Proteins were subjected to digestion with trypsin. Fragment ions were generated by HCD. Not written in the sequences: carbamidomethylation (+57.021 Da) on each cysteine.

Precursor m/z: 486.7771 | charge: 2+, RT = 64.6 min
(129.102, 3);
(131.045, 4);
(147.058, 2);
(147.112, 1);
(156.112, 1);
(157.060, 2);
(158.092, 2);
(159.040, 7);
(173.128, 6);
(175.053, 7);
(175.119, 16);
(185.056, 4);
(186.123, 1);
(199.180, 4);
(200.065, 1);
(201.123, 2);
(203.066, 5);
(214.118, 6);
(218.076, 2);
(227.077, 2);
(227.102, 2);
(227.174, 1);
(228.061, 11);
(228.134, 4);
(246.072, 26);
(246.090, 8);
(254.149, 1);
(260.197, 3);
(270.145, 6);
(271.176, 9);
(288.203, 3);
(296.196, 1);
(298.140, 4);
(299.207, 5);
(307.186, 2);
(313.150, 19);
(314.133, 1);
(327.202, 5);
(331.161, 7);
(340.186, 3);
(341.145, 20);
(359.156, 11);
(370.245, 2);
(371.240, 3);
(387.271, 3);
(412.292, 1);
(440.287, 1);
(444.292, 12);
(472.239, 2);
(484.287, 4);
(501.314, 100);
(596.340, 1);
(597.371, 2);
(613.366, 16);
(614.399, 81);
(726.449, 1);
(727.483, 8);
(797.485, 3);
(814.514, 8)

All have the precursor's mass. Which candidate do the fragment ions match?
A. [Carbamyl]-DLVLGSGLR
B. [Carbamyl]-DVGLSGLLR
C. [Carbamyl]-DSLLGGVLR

Chosen: C ([Carbamyl]-DSLLGGVLR).

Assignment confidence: very high
Fragment matches:
- 131.045: a1
- 158.092: y1-NH3
- 159.040: b1
- 173.128: internal-SL-CO
- 175.119: y1
- 199.180: internal-LL-CO
- 201.123: internal-SL
- 214.118: internal-GGV
- 218.076: a2
- 227.174: internal-LL
- 228.061: b2-H2O
- 228.134: internal-LGG
- 246.072: b2
- 271.176: y2-NH3
- 288.203: y2
- 327.202: internal-LGGV
- 331.161: a3
- 341.145: b3-H2O
- 359.156: b3
- 370.245: y3-NH3
- 387.271: y3
- 444.292: y4
- 472.239: b4
- 484.287: y5-NH3
- 501.314: y5
- 597.371: y6-NH3
- 614.399: y6
- 727.483: y7
- 797.485: y8-NH3
- 814.514: y8